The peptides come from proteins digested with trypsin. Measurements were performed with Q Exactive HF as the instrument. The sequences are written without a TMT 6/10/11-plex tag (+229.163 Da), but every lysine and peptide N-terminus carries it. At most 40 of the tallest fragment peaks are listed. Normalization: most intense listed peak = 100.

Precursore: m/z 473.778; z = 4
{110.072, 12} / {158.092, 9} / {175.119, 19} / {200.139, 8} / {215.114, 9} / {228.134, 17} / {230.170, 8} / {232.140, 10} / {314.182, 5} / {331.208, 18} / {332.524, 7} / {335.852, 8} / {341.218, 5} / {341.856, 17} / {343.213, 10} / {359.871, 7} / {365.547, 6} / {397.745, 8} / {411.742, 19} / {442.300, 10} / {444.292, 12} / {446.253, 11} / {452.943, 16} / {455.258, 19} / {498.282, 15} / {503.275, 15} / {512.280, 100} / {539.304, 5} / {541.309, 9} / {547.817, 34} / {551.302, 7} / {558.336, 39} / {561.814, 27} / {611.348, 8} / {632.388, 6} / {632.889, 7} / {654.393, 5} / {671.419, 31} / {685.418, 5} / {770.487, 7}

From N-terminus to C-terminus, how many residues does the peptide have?
It has 15 residues.

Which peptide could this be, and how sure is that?
RAVEHSNVVINLVGR
Estimated probability: 0.99

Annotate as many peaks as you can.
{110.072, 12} imm(H) / {158.092, 9} y1-17 / {175.119, 19} y1 / {200.139, 8} IN-28 internal / {215.114, 9} y2-17 / {228.134, 17} IN internal / {230.170, 8} tag ion / {232.140, 10} y2 / {314.182, 5} y3-17 / {331.208, 18} y3 / {332.524, 7} ? / {335.852, 8} ? / {341.218, 5} INL internal / {341.856, 17} b7^3+ / {343.213, 10} b4^2+ / {359.871, 7} ? / {365.547, 6} ? / {397.745, 8} ? / {411.742, 19} b5^2+ / {442.300, 10} ? / {444.292, 12} y4 / {446.253, 11} y12^3+ / {452.943, 16} ? / {455.258, 19} b6^2+ / {498.282, 15} ? / {503.275, 15} b7-18^2+ / {512.280, 100} b7^2+ / {539.304, 5} ? / {541.309, 9} y5-17 / {547.817, 34} ? / {551.302, 7} ? / {558.336, 39} y5 / {561.814, 27} b8^2+ / {611.348, 8} b9^2+ / {632.388, 6} ? / {632.889, 7} ? / {654.393, 5} y6-17 / {671.419, 31} y6 / {685.418, 5} b4 / {770.487, 7} y7

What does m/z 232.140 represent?
At m/z 232.140 the ion is y2, which denotes the last 2 residues (GR), charge 1+.

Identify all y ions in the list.
y1, y2, y3, y4, y5, y6, y7 and y12.

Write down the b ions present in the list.
b4, b5, b6, b7, b8 and b9.

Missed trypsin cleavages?
Yes, 1: after R1.